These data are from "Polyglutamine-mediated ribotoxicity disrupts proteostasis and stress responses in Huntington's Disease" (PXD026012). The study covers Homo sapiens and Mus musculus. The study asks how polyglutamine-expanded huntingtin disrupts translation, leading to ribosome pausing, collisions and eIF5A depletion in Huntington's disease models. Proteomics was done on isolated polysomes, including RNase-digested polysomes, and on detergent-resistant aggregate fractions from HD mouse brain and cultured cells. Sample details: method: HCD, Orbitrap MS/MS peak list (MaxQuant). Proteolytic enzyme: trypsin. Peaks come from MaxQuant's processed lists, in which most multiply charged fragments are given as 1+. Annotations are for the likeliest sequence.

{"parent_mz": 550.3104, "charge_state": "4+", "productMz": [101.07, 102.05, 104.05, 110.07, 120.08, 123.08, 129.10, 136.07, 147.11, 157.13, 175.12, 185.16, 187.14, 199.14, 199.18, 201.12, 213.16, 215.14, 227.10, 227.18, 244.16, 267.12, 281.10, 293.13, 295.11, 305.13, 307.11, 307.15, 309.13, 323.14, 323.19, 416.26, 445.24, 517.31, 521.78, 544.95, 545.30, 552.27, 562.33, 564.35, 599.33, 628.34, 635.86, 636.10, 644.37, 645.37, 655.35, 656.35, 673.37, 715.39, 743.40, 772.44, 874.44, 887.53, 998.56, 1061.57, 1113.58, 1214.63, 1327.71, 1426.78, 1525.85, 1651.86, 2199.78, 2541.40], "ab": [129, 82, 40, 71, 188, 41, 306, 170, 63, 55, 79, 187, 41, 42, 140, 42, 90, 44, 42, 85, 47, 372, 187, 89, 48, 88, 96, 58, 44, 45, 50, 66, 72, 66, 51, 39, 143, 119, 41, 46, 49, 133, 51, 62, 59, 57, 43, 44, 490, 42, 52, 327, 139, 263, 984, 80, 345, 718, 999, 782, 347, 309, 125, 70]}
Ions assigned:
175.12: y1 +R
416.26: y3 +QI
644.37: y5 +LD
998.56: y8 +PEK
1113.58: y9 +D
1214.63: y10 +T
1327.71: y11 +I
1426.78: y12 +V
1525.85: y13 +V
545.30: b5
673.37: b6 +Q
772.44: b7 +V
655.35: b6-18
517.31: a5
185.16: int. VI-28
187.14: int. IT-28
199.14: int. VV
213.16: int. VI
215.14: int. IT
227.10: int. PE
101.07: Q immonium
102.05: E immonium
104.05: M immonium
What it could be:
1. M[Oxidation]KLGVQVVITDPEKLDQIR [0.99]
Modifications: oxidation on M1 | Theoretical neutral mass: 2197.2140 Da | Bond coverage: 10 of 18